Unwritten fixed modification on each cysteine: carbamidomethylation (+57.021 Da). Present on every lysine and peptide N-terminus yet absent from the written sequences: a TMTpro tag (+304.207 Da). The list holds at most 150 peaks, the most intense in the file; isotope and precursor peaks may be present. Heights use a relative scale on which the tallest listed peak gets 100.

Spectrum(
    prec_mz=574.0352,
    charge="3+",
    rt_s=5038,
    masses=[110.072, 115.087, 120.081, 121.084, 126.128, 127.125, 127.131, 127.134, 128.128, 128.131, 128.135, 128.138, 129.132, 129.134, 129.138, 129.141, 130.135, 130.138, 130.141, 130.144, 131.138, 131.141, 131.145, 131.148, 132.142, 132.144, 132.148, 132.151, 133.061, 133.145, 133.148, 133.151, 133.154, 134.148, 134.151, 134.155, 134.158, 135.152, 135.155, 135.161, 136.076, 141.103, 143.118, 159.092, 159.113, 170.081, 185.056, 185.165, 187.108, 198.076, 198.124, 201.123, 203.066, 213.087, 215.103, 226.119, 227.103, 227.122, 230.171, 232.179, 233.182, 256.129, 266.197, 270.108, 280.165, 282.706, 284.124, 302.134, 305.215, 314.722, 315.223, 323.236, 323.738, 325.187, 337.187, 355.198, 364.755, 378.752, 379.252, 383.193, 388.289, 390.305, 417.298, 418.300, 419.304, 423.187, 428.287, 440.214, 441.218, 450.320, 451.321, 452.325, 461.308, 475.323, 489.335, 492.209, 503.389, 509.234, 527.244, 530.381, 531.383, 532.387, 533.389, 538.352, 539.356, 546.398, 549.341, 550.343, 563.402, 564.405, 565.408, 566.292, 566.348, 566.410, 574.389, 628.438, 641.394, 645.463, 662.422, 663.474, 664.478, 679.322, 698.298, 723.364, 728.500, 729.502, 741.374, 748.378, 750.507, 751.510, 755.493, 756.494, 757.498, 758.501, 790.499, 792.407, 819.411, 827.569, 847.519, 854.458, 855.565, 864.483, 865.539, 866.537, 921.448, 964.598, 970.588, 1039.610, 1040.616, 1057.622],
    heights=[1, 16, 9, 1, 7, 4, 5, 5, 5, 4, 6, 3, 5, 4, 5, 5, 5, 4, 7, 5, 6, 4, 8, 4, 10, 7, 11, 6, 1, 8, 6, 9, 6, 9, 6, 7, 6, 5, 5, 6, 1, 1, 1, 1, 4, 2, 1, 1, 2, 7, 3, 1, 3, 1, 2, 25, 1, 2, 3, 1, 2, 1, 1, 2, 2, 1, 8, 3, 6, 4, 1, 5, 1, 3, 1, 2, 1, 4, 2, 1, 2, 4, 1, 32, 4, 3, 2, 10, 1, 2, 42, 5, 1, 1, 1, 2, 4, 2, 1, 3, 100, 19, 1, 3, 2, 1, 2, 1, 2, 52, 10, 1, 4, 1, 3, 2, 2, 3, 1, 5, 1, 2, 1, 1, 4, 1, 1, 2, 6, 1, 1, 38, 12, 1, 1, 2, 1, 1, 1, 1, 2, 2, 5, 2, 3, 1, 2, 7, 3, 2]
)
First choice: LLPQVDSVLK
Chance of being right: 0.99
Modified residues: only the fixed ones; Molecular formula: C67[13C]14H140N14[15N]4O21; Bonds covered: 9 of 9; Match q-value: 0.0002; Protein's organism: Homo sapiens; Observed mass: 1719.084 Da; Residues the ladder does not order: none
Assigned peaks: reporter ion = 126.128; reporter ion = 127.125; reporter ion = 127.131; reporter ion = 127.134; reporter ion = 128.128; reporter ion = 128.131; reporter ion = 128.135; reporter ion = 128.138; reporter ion = 129.132; reporter ion = 129.134; reporter ion = 129.138; reporter ion = 129.141; reporter ion = 130.135; reporter ion = 130.138; reporter ion = 130.141; reporter ion = 130.144; reporter ion = 131.138; reporter ion = 131.141; reporter ion = 131.145; reporter ion = 131.148; reporter ion = 132.142; reporter ion = 132.144; reporter ion = 132.148; reporter ion = 132.151; reporter ion = 133.145; reporter ion = 133.148; reporter ion = 133.151; reporter ion = 133.154; reporter ion = 134.148; reporter ion = 134.151; reporter ion = 134.155; reporter ion = 134.158; reporter ion = 135.152; reporter ion = 135.155; reporter ion = 135.161; internal-SV-CO = 159.113; internal-DS-H2O = 185.056; internal-SV = 187.108; internal-PQ-CO = 198.124; internal-DS = 203.066; internal-VD = 215.103; internal-PQ = 226.119; internal-PQ isotope = 227.122; y2++ = 282.706; internal-VDS-H2O = 284.124; internal-VDS = 302.134; whole tag = 305.215; internal-PQV = 325.187; a1 = 390.305; b1 = 418.300; b1 isotope = 419.304; internal-PQVD = 440.214; internal-PQVD isotope = 441.218; y1 = 451.321; y1 isotope = 452.325; a2 = 503.389; internal-PQVDS = 527.244; b2 = 531.383; b2 isotope = 532.387; b2 2nd isotope = 533.389; y2-H2O = 546.398; y2 = 564.405; y2 isotope = 565.408; y2 2nd isotope = 566.410; b3 = 628.438; y3-H2O = 645.463; y3 = 663.474; y3 isotope = 664.478; a4 = 728.500; a4 isotope = 729.502; y4 = 750.507; y4 isotope = 751.510; b4 = 756.494; b4 isotope = 757.498; b4 2nd isotope = 758.501; a5 = 827.569; y5-H2O = 847.519; b5 = 855.565; y5 = 865.539; y5 isotope = 866.537; y6 = 964.598; b6 = 970.588; b7-H2O = 1039.610; b7-H2O isotope = 1040.616; b7 = 1057.622

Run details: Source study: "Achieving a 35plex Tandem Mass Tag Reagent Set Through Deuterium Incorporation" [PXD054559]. Origin (species): Homo sapiens. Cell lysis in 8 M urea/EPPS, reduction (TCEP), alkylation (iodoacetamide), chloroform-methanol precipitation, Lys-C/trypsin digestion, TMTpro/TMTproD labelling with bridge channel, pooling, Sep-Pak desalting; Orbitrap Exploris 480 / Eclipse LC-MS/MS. The sample: material: cells. The protein sample was treated with trypsin for digestion. MS/MS fragmentation: HCD.